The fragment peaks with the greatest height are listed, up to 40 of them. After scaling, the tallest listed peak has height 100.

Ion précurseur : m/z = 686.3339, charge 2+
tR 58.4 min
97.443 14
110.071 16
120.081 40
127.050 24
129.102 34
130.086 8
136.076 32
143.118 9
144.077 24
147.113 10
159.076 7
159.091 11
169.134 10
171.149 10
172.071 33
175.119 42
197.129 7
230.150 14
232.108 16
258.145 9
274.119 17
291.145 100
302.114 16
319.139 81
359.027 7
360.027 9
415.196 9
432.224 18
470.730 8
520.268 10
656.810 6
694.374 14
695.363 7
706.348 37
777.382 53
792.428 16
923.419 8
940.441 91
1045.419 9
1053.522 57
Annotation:
immonium F: 120.081
immonium Y: 136.076
a1: 144.077
immonium W: 159.091
b1: 172.071
y1: 175.119
a2: 291.145
b2-NH3: 302.114
b2: 319.139
b3-NH3: 415.196
b3: 432.224
y7++: 470.730
y4: 520.268
y5: 706.348
y6: 777.382
y7-NH3: 923.419
y7: 940.441
y8: 1053.522
Leading candidate: [Carbamidomethyl]-NFLYAWC[Carbamidomethyl]GKR
How sure: likely, 70%
Also possible: none of these [long shot, 30%]
Observed mass: 1370.653 Da

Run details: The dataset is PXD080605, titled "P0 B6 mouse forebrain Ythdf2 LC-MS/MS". The sample material stems from Mus musculus. Experimental condition: strain: C57BL/6; material: forebrain; time: postnatal day 0; genotype: Mettl14 conditional knockout (Nestin-Cre); treatment: Ythdf2 antibody pull-down; extract: co-immunoprecipitation, in-gel digest. The proteins underwent trypsin digestion. MS2 spectra: HCD, acquired on Q Exactive Plus.